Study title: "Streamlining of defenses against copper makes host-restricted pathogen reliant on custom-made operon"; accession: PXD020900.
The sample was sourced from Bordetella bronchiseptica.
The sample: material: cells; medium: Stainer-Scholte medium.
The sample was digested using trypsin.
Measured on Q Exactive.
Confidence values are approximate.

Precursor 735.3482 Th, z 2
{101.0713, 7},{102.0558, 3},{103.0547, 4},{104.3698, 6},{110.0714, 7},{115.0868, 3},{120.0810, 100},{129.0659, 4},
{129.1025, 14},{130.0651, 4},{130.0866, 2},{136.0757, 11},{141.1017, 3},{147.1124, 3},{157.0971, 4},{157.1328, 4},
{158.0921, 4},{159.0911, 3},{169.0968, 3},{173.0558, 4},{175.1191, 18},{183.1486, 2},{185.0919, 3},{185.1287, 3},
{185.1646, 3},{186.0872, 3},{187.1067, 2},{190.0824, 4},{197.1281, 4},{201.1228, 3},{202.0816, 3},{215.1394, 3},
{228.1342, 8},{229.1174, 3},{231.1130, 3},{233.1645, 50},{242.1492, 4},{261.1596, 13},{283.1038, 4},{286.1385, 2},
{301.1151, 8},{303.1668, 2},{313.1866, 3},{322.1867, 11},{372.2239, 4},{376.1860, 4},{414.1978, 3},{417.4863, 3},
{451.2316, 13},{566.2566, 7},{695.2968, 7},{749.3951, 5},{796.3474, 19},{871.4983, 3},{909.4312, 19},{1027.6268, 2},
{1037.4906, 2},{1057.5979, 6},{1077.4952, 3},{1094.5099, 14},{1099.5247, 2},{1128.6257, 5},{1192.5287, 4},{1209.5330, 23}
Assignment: FLDGQLTEDEFR (99%)
Molecular formula: C65H96N16O23 | Precursor mass error: -1.1 ppm | Intensity explained: 70% | Cleavages seen: 10 of 11 | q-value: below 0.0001 | Protein's organism: Bordetella bronchiseptica | Neutral mass: 1468.682 Da | Stretches of unproven order: F1-L2
Labelled peaks:
{101.0713, 7} "imm Q",{102.0558, 3} "imm E",{103.0547, 4} "unassigned",{104.3698, 6} "unassigned",{110.0714, 7} "unassigned",{115.0868, 3} "unassigned",{120.0810, 100} "imm F",{129.0659, 4} "unassigned",
{129.1025, 14} "unassigned",{130.0651, 4} "unassigned",{130.0866, 2} "unassigned",{136.0757, 11} "unassigned",{141.1017, 3} "unassigned",{147.1124, 3} "unassigned",{157.0971, 4} "unassigned",{157.1328, 4} "unassigned",
{158.0921, 4} "y(1)-NH3",{159.0911, 3} "unassigned",{169.0968, 3} "unassigned",{173.0558, 4} "internal-DG",{175.1191, 18} "y(1)",{183.1486, 2} "unassigned",{185.0919, 3} "unassigned",{185.1287, 3} "unassigned",
{185.1646, 3} "unassigned",{186.0872, 3} "internal-GQ",{187.1067, 2} "unassigned",{190.0824, 4} "unassigned",{197.1281, 4} "internal-LT-H2O",{201.1228, 3} "internal-LD-CO",{202.0816, 3} "unassigned",{215.1394, 3} "internal-LT",
{228.1342, 8} "unassigned",{229.1174, 3} "internal-LD",{231.1130, 3} "unassigned",{233.1645, 50} "a(2)",{242.1492, 4} "internal-QL",{261.1596, 13} "b(2)",{283.1038, 4} "unassigned",{286.1385, 2} "internal-LDG",
{301.1151, 8} "internal-DGQ",{303.1668, 2} "unassigned",{313.1866, 3} "unassigned",{322.1867, 11} "y(2)",{372.2239, 4} "unassigned",{376.1860, 4} "b(3)",{414.1978, 3} "internal-LDGQ",{417.4863, 3} "unassigned",
{451.2316, 13} "y(3)",{566.2566, 7} "y(4)",{695.2968, 7} "y(5)",{749.3951, 5} "unassigned",{796.3474, 19} "y(6)",{871.4983, 3} "unassigned",{909.4312, 19} "y(7)",{1027.6268, 2} "unassigned",
{1037.4906, 2} "y(8)",{1057.5979, 6} "unassigned",{1077.4952, 3} "unassigned",{1094.5099, 14} "y(9)",{1099.5247, 2} "unassigned",{1128.6257, 5} "unassigned",{1192.5287, 4} "unassigned",{1209.5330, 23} "y(10)"